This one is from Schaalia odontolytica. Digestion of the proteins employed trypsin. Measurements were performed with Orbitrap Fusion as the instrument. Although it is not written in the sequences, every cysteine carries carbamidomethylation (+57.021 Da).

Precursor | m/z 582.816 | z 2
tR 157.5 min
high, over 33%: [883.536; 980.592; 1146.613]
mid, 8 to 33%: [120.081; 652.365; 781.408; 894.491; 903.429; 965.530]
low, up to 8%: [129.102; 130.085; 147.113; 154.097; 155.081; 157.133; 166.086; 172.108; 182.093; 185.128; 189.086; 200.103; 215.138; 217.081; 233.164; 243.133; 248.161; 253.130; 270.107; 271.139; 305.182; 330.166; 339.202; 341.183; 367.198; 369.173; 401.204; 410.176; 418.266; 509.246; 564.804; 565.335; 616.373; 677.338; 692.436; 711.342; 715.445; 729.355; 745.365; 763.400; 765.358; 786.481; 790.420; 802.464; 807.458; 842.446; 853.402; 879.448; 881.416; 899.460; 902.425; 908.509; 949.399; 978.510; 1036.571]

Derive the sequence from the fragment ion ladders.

Neutral mass 1163.617 Da (precursor m/z 582.816, 2+).

The y-ion series, read from the C-terminus, with a start of 19.018 (water plus a proton):
y1 147.113: +128.095 = K
y2 248.161: +101.048 = T
y3 305.182: +57.021 = G
y4 418.266: +113.084 = L/I
y5 565.335: +147.069 = F
y6 652.365: +87.030 = S
y7 781.408: +129.043 = E
y8 894.491: +113.083 = L/I
y9 965.530: +71.039 = A
y10 1036.571: +71.041 = A
MH+ minus the last y ion: 128.05 = Q

b series (read from the N-terminus; start 1.007, a proton):
b2 200.103: +199.096 = maybe A + Q; order not shown
b3 271.139: +71.036 = A

The match is QAALESFLGTK (calculated mass 1163.619 Da). The steps do not tell L from I, so the letters chosen there are not shown by the ladders.

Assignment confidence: 99%
Peak labels: 120.081 -> imm F | 129.102 -> y1-H2O | 130.085 -> y1-NH3 | 147.113 -> y1 | 172.108 -> a2 | 182.093 -> b2-H2O | 200.103 -> b2 | 248.161 -> y2 | 253.130 -> b3-H2O | 271.139 -> b3 | 305.182 -> y3 | 330.166 -> internal-LES | 367.198 -> b4-NH3 | 401.204 -> internal-ALES | 418.266 -> y4 | 565.335 -> y5 | 652.365 -> y6 | 729.355 -> b7-H2O | 763.400 -> y7-H2O | 781.408 -> y7 | 842.446 -> b8-H2O | 894.491 -> y8 | 899.460 -> b9-H2O | 965.530 -> y9 | 1036.571 -> y10